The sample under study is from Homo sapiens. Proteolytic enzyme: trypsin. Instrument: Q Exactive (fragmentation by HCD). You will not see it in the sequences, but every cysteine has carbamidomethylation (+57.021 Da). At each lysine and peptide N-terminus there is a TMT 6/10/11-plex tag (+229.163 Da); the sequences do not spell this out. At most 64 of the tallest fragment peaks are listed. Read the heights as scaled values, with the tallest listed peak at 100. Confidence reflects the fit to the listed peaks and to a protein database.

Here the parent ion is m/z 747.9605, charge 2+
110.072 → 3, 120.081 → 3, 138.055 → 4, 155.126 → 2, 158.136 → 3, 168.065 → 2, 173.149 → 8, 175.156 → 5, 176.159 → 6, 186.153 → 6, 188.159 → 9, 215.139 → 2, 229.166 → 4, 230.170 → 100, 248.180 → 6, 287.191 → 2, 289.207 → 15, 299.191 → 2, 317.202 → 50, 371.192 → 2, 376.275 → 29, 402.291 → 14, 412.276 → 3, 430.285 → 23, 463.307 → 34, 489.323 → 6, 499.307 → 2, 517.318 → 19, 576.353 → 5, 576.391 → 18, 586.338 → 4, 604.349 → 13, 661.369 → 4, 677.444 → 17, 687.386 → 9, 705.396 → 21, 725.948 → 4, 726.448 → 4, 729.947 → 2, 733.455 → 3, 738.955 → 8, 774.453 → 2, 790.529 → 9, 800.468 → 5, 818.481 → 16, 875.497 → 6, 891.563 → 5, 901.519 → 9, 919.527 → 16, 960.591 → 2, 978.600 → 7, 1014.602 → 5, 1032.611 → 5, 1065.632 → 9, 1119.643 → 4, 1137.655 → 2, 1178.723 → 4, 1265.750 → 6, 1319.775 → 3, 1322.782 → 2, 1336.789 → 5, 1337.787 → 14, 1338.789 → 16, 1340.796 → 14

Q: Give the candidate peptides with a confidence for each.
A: SLSSTLTLSK
Conf.: very strong

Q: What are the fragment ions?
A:
* 215.139 = int TL
* 230.170 = cleaved tag
* 289.207 = a1
* 317.202 = b1
* 376.275 = y1
* 402.291 = a2
* 412.276 = b2-H2O
* 430.285 = b2
* 463.307 = y2
* 489.323 = a3
* 499.307 = b3-H2O
* 517.318 = b3
* 576.353 = a4
* 576.391 = y3
* 586.338 = b4-H2O
* 604.349 = b4
* 677.444 = y4
* 687.386 = b5-H2O
* 705.396 = b5
* 738.955 = prec-H2O^2
* 790.529 = y5
* 800.468 = b6-H2O
* 818.481 = b6
* 891.563 = y6
* 901.519 = b7-H2O
* 919.527 = b7
* 960.591 = y7-H2O
* 978.600 = y7
* 1014.602 = b8-H2O
* 1032.611 = b8
* 1065.632 = y8
* 1119.643 = b9
* 1178.723 = y9